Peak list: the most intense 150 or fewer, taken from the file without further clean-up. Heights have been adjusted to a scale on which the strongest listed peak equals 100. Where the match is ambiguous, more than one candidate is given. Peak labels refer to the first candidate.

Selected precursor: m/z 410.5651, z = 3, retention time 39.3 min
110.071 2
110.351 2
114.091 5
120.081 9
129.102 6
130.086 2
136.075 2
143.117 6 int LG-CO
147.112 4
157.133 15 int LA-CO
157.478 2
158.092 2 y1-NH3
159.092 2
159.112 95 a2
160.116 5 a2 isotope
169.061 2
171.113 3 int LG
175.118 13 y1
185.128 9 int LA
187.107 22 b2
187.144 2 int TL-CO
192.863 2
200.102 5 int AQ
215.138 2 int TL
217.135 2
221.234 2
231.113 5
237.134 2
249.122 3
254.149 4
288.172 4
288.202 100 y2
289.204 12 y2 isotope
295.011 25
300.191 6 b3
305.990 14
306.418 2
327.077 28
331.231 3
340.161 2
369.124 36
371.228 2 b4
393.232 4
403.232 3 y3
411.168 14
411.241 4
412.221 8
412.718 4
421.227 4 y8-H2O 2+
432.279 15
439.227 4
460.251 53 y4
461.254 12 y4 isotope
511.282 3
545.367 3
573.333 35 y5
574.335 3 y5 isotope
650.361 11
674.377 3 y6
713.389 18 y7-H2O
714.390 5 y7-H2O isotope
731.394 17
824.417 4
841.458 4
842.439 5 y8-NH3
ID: SVLAQGTLGDLR
Probability correct: 99%
PTMs: none | Formula: C52H92N16O18 | Mass error: -3.3 ppm | Bonds covered: 9 of 11 | From protein: Trans-1,2-dihydrobenzene-1,2-diol dehydrogenase (DHDH, Q9UQ10) | Residues: 137-148 | Precursor neutral mass: 1228.673 Da

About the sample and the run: Sample: Homo sapiens. enzyme=trypsin. The technique used to fragment the peptides was HCD.